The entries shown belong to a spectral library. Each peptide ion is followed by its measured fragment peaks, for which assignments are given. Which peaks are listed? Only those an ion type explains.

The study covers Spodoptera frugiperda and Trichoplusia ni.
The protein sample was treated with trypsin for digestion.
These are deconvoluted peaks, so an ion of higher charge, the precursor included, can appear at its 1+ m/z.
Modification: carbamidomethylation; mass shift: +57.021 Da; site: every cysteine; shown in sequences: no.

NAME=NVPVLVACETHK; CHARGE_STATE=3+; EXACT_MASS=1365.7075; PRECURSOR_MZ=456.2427
m/z,Abund %,label
129.103,12,y1-H2O
147.113,13,y1
186.124,100,a2
310.214,29,int PVL
385.219,10,y3
674.300,11,y5
745.333,54,y6
844.397,39,y7
957.477,77,y8
1056.546,7,y9
Conf.: firm, 99%

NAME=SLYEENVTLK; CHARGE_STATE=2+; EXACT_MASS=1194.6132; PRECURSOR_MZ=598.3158
m/z,Abund %,label
129.102,2,y1-H2O
130.087,2,y1-NH3
136.076,35,immonium Y
147.113,5,y1
173.129,75,a2
201.124,19,b2
260.197,4,y2
265.119,10,int YE-CO
293.113,10,int YE
343.162,2,int ENV
355.127,1,int EEN-H2O
361.245,14,y3
364.188,2,b3
373.136,2,int EEN
422.155,2,int YEE
444.209,2,int ENVT
460.315,4,y4
472.206,1,int EENV
536.203,2,int YEEN
574.356,10,y5
685.387,3,y6-H2O
703.400,33,y6
718.299,3,b6-H2O
736.318,3,b6
814.430,7,y7-H2O
832.442,50,y7
977.498,2,y8-H2O
978.497,2,y8-H2O isotope
995.506,100,y8
Conf.: firm, 99%

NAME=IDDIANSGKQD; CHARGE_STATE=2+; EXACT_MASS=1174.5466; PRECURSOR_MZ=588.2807
m/z,Abund %,label
201.123,41,a2
229.119,39,b2
262.104,12,y2
344.144,100,b3
415.181,16,int DDIA
719.335,49,y7
947.450,18,y9
1062.469,17,y10
Conf.: firm, 99%

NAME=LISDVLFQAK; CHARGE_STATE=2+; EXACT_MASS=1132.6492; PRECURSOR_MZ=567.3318
m/z,Abund %,label
129.102,1,y1-H2O
147.113,1,y1
199.181,64,a2
201.124,2,y2-NH3
218.150,3,y2
227.176,13,b2
276.134,1,int FQ
302.135,10,int SDV
314.209,1,b3
328.197,4,y3-H2O
329.183,4,y3-NH3
346.209,7,y3
389.221,3,int LFQ
415.218,9,int ISDV
429.234,1,b4
493.278,16,y4
606.361,10,y5
705.433,10,y6
820.458,10,y7
890.468,2,y8-NH3
907.490,100,y8
1020.576,7,y9
Conf.: firm, 99%